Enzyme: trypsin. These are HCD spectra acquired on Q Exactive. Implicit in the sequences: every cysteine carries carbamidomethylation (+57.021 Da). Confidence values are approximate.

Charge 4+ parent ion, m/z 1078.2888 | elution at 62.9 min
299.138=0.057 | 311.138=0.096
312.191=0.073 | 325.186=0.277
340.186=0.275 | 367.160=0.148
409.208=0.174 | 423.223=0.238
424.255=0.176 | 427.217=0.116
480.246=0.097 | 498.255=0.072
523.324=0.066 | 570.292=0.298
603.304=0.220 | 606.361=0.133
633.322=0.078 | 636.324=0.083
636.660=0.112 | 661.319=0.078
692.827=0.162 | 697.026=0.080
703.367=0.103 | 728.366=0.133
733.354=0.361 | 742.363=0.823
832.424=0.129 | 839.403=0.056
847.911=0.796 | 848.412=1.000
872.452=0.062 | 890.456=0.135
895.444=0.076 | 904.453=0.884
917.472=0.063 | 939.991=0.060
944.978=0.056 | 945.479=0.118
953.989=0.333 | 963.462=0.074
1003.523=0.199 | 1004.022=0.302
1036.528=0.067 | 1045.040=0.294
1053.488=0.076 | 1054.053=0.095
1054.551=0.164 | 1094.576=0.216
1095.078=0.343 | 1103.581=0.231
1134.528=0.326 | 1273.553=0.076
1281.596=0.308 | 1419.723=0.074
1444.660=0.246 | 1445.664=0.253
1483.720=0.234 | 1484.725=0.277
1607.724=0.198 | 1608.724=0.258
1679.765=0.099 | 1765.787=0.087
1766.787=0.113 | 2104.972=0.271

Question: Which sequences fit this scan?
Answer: KAM[Oxidation]EGTVLAHTDGGVPNLVVTVPELSAYYFGNMVYFFEK - 99%

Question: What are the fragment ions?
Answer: b17++ M+1 at 848.412, b18++ at 904.453, b15++ at 742.363, b17++ at 847.911, b7+ at 733.354, b22-H2O++ M+1 at 1095.078, b19++ at 953.989, y9+ at 1134.528, y10+ at 1281.596, b20++ M+1 at 1004.022, y4+ at 570.292, b21-H2O++ at 1045.040, internal PNL at 325.186, b15+ M+1 at 1484.725, internal PEL at 340.186, y17+ at 2104.972, y12+ M+1 at 1608.724, y11+ M+1 at 1445.664, y11+ at 1444.660, y3+ at 423.223, b15+ at 1483.720, b22++ at 1103.581, b18+++ at 603.304, b22-H2O++ at 1094.576, b20++ at 1003.523, y12+ at 1607.724, internal VPNL at 424.255, b21++ M+1 at 1054.551, b14++ at 692.827, y6+ at 832.424, b19-NH3++ at 945.479, internal TVPE at 427.217, y14+ M+1 at 1766.787, b19+++ M+1 at 636.660, internal YF at 311.138, b21++ at 1054.053, y14+ at 1765.787, b19+++ at 636.324, internal PELSAY at 661.319, b18-H2O++ at 895.444, y7+ at 963.462, b15-CH4SO+ at 1419.723, internal PELSA at 498.255, b10-H2O+ at 1036.528, internal PNLVV at 523.324, b9+ at 917.472, b19-H2O++ at 944.978, b17-NH3++ at 839.403

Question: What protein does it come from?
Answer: Glucose-6-phosphate isomerase (pgi, A3DBX9, Acetivibrio thermocellus), residues 364 to 402.